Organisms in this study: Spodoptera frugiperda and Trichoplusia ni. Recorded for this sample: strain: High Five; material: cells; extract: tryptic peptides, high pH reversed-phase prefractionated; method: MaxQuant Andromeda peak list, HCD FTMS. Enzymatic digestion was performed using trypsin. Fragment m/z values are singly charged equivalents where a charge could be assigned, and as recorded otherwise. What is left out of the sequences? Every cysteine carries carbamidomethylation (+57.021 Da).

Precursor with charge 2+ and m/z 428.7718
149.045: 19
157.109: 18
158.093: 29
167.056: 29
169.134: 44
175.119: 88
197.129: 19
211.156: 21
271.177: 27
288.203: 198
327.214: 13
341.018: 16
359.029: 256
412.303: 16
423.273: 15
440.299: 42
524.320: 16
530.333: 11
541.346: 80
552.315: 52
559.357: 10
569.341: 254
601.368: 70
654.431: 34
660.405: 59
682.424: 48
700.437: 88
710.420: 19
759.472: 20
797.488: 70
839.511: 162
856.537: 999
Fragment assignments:
157.109,y1-H2O
158.093,y1-NH3
175.119,y1
271.177,y2-NH3
288.203,y2
327.214,b3
412.303,a4
423.273,b4-NH3
440.299,b4
530.333,y4
541.346,a5
552.315,b5-NH3
569.341,b5
601.368,y5
654.431,a6
682.424,b6
700.437,y6
856.537,parent
Peptide candidates:
#1 RVALELR (0.99)
Modified residues: none
Elemental formula: C37H69N13O10
Monoisotopic mass: 855.5290 Da
Explained intensity: 73%
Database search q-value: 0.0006
Observed mass: 855.529 Da
Order not shown by the fragments: none